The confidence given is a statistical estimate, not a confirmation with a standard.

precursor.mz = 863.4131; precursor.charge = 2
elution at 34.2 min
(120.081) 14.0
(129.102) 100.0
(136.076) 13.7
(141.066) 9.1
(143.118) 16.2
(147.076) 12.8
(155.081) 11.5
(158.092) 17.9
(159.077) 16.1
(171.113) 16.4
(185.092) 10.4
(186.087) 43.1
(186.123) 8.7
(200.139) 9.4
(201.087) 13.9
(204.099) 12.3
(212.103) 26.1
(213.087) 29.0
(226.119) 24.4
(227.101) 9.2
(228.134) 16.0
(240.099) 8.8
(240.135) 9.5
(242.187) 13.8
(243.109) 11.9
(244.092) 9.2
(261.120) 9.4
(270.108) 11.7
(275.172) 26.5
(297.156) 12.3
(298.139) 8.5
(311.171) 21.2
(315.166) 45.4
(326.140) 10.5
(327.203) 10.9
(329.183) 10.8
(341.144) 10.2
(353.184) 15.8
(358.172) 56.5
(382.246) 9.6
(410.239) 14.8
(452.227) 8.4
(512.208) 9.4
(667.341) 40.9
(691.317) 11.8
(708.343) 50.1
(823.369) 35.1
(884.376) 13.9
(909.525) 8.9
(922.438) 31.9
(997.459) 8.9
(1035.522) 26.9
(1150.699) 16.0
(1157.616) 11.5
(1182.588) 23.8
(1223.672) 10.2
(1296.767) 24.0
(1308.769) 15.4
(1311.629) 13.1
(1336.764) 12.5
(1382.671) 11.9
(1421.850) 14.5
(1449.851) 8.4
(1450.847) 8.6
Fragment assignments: F immonium 120.081, Y immonium 136.076, a2 158.092, b2 186.087, b3 243.109, y3 452.227, y5 708.343, y6 823.369, y7 922.438, y8 1035.522, y9 1182.588, y10 1311.629, y11 1382.671
What it could be:
- NAGTAEFLVDQQNRY (confident)
Modified residues: none; Molecular formula: C74H112N22O26; Monoisotopic mass: 1724.8118 Da; Error: -0.1 ppm; Explained intensity: 26%; Bond coverage: 10 of 14; Specificity: one end was not made by the enzyme; Order not fixed by the main ion series: N1-A2, N13-Y15

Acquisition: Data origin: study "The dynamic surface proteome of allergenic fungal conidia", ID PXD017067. Sample conditions: organism: Alternaria alternata; material: resting conidia. Enzyme used for proteolysis: trypsin. The spectra were recorded on Q Exactive.